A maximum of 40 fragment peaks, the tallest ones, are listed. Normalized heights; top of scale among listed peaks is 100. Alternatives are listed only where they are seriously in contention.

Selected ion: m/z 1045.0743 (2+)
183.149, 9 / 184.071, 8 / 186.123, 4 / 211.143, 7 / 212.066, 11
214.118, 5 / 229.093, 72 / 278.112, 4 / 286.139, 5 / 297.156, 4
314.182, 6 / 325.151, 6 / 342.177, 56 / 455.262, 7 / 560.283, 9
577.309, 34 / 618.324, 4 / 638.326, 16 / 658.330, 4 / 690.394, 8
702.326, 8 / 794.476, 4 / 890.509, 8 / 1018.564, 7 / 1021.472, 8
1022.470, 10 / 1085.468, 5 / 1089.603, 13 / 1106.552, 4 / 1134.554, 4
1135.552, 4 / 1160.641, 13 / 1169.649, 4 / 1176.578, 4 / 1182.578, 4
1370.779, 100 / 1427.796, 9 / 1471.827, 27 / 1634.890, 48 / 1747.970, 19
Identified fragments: 183.15 PL-CO internal | 211.14 PL internal | 212.07 b2-NH3 | 229.09 b2 | 314.18 a3 | 325.15 b3-NH3 | 342.18 b3 | 455.26 b4 | 560.28 y5-NH3 | 577.31 y5 | 618.32 b5 | 690.39 y6 | 890.51 y8 | 1018.56 y9 | 1089.60 y10 | 1160.64 y11 | 1370.78 y13 | 1471.83 y14 | 1634.89 y15 | 1747.97 y16
Candidate peptides: {"NNIIYTPLAAQSILPGFTR": 0.99}
Mods: none
Theoretical neutral mass: 2088.1368 Da
Matched intensity: 80%
Bonds covered: 11 of 18
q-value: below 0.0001
Source protein: Branched-chain-amino-acid aminotransferase (ilvE, Q8KC21)
Protein positions: 202-220
Protein's organism: Chlorobaculum tepidum
Order not shown by the fragments: P7-L8, S12-I13, P15-R19

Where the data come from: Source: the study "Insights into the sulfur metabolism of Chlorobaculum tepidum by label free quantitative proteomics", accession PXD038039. Organism of origin: Chlorobaculum tepidum TLS. The sample: material: whole cell lysate; time: 20 hours post incubation. The proteins had been digested by trypsin. Fragmentation type: HCD.